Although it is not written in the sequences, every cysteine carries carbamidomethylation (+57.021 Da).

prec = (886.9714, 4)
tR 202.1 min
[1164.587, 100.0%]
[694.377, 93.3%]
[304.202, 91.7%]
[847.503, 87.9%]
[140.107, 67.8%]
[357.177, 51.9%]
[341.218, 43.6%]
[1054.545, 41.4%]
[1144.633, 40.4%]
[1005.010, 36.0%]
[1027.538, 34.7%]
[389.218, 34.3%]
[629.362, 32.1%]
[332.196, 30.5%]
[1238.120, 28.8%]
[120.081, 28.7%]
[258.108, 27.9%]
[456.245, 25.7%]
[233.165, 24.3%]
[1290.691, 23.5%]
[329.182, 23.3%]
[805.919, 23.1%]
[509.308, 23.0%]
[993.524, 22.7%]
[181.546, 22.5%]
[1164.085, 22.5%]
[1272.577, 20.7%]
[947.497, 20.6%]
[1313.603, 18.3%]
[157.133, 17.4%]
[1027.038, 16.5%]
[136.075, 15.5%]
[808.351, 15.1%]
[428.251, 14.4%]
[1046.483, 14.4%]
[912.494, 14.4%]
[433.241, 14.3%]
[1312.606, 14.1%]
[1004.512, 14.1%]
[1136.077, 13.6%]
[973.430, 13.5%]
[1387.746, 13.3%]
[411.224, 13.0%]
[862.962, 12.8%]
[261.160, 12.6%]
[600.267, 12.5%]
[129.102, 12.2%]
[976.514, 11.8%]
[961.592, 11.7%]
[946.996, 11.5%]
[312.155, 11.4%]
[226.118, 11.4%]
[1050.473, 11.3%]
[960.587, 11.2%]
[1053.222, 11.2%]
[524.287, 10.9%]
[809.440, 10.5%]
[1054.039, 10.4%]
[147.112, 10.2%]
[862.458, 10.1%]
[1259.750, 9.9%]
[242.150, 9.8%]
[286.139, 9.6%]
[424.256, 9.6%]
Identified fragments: y1 = 147.112 | y3 = 332.196 | y4 = 433.241 | y6 = 629.362 | y8 = 912.494 | y14(2+) = 805.919 | y15(2+) = 862.458 | y17(2+) = 976.514 | y18(2+) = 1027.038 | b2 = 261.160 | b3 = 389.218 | y1-H2O = 129.102 | a2 = 233.165 | imm. F = 120.081 | y15(2+) iso1 = 862.962 | y18(2+) iso1 = 1027.538
Top hit: FLQPVHK[Propionyl]IDMNLTDLLGELQRDPWPVTQGK
Estimated confidence: 0.35
Next best: another sequence or form [0.65]
Neutral mass: 3543.856 Da

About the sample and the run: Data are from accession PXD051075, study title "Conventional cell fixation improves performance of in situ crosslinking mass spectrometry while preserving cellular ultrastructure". Species in the dataset: Escherichia coli and Homo sapiens. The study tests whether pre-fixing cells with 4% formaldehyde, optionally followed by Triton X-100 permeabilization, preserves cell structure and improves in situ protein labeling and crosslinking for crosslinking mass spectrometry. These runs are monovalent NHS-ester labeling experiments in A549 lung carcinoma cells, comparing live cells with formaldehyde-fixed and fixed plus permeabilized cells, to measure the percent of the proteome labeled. The sample: strain: A549; material: cells; treatment: 4% formaldehyde fixation; dose: 1 mM labeling reagent; time: 30 min labeling; medium: Ham's F-12K with 10% FBS. Digested with trypsin. The instrument in this experiment was Orbitrap Eclipse; ions were fragmented by HCD.